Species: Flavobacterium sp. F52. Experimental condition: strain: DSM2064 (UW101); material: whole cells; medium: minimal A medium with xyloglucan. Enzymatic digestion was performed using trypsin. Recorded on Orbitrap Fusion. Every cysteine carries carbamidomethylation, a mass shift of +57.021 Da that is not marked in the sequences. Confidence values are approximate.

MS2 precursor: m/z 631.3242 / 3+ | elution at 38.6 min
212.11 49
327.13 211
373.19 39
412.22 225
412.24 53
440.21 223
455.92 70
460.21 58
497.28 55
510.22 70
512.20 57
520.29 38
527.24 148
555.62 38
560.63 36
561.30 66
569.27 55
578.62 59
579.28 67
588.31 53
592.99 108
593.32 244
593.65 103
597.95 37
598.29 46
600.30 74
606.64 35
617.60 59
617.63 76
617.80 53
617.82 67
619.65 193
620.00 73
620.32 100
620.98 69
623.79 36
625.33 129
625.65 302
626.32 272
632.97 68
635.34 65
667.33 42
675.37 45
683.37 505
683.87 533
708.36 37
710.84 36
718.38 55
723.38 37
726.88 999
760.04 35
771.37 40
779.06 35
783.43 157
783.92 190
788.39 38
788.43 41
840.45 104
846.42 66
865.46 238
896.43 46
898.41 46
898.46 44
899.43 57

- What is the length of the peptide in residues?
  Residue count: 16.

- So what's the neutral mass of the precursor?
  M = (m/z − 1.00728) × 3 = 1890.951 Da.

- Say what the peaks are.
  b3 at 327.13, a4 at 412.22, b4 at 440.21, y8 2+ at 497.28, b5-NH3 at 510.22, y4 at 520.29, b5 at 527.24, y14 3+ at 560.63, y15 3+ at 592.99, precursor-H2O 3+ at 625.33, precursor-NH3 3+ at 625.65, y11 2+ at 683.37, y11 2+ 13C at 683.87, y12-NH3 2+ at 718.38, y12 2+ at 726.88, b7 at 771.37, y13 2+ at 783.43, y13 2+ 13C at 783.92, y14 2+ at 840.45, y7 at 865.46, b8 at 899.43

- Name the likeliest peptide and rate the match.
  * DPNISPFQKPTFITMR [very high]